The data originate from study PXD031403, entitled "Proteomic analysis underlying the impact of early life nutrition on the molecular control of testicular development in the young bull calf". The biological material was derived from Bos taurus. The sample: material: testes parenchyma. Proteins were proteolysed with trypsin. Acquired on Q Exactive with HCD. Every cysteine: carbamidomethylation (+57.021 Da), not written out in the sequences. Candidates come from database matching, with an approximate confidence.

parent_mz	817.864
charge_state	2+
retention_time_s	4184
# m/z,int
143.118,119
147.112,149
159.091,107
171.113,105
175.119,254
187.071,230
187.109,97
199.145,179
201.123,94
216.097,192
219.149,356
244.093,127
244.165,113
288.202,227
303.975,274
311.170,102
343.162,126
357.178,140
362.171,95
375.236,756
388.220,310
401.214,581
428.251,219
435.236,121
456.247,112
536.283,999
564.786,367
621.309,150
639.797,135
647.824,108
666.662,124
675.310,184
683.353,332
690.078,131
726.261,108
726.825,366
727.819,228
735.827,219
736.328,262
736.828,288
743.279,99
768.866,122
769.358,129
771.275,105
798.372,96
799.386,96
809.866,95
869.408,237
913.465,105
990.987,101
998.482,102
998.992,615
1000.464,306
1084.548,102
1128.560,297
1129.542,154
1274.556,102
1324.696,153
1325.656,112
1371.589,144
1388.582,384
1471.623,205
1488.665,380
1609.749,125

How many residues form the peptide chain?
14 amino acid residues.

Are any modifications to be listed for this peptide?
None to report.

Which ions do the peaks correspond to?
175.119 = y1 +R, 435.236 = y3 +PY, 798.372 = y6 +ESF, 869.408 = y7 +A, 1000.464 = y8 +M, 1388.582 = y12, 362.171 = b3 +FVD, 735.827 = y13-NH3++, 219.149 = a2, 736.328 = y13-NH3++ 13C, 736.828 = y13-NH3++ 13C2

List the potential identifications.
  FVDSGEMAESFPYR (prob. 0.99)

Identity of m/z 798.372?
At m/z 798.372: y6, corresponding to the last 6 residues (ESFPYR), charge 1+.

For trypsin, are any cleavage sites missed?
Missed sites: 0.